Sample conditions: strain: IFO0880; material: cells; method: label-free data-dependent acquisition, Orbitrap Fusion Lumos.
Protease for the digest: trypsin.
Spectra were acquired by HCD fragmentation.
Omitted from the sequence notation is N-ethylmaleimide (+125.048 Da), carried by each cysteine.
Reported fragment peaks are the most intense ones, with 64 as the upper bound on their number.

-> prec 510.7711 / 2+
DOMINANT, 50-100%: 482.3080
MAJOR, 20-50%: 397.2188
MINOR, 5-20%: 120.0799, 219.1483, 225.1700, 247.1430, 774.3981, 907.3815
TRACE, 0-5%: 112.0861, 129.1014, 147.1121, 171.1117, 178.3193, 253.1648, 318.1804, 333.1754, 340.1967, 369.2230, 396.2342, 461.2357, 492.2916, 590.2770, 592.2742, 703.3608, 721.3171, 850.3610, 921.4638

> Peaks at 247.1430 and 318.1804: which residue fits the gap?
The spacing comes out at 71.0374. That corresponds to alanine (A), residue mass 71.0371.

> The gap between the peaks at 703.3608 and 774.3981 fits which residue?
Here the gap is 71.0373, a match for alanine (A) with its residue mass of 71.0371.

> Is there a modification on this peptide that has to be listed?
No, none to report.

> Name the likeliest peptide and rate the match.
VFALAQEDK [near certain, 99%]

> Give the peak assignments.
120.0799 (F immonium) | 129.1014 (y1-18) | 147.1121 (y1) | 219.1483 (a2) | 247.1430 (b2) | 318.1804 (b3) | 461.2357 (y8^2) | 590.2770 (y5) | 703.3608 (y6) | 774.3981 (y7) | 921.4638 (y8)

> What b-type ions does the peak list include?
b2 and b3.

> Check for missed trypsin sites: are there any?
There are none.